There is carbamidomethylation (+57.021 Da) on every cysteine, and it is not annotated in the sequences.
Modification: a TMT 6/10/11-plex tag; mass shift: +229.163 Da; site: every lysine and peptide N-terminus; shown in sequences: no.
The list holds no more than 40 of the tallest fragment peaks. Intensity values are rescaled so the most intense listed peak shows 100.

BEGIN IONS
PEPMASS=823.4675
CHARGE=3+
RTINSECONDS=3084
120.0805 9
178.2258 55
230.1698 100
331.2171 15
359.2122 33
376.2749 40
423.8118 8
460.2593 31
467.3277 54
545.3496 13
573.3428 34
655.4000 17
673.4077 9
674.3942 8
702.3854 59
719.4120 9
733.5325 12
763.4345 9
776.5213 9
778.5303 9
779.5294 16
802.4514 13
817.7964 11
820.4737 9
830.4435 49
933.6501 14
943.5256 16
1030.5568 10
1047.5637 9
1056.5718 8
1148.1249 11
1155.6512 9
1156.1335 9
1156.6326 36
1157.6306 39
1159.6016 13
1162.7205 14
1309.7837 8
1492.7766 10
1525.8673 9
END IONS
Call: ETLEQLSEFNDSLKK
Confidence: 99%
PTMs: only the fixed ones | Molecular formula: C101[13C]12H185N22[15N]3O35 | Intensity explained: 72% | Backbone bonds with an ion: 13 of 14 | Protein: Protein LZIC (Lzic, Q5PQN7) | Residues: 48-62 | Order taken from the database: N10-D11
Ions assigned: 376.27 is y1; 733.53 is y2; 423.81 is y3++; 933.65 is y4; 467.33 is y4++; 1162.72 is y6; 1309.78 is y7; 655.40 is y7++; 1525.87 is y9; 763.43 is y9++; 359.21 is b1; 460.26 is b2; 573.34 is b3; 702.39 is b4; 830.44 is b5; 943.53 is b6; 1030.56 is b7; 1159.60 is b8; 331.22 is a1; 545.35 is a3; 674.39 is a4; 802.45 is a5; 817.80 is precursor-NH3+++; 673.41 is internal DSLK; 120.08 is immonium F; 230.17 is whole tag

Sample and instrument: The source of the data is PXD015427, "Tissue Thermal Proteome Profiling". Sample origin: Rattus norvegicus. The protein sample was treated with trypsin for digestion. Note that the data were acquired on Q Exactive with HCD fragmentation.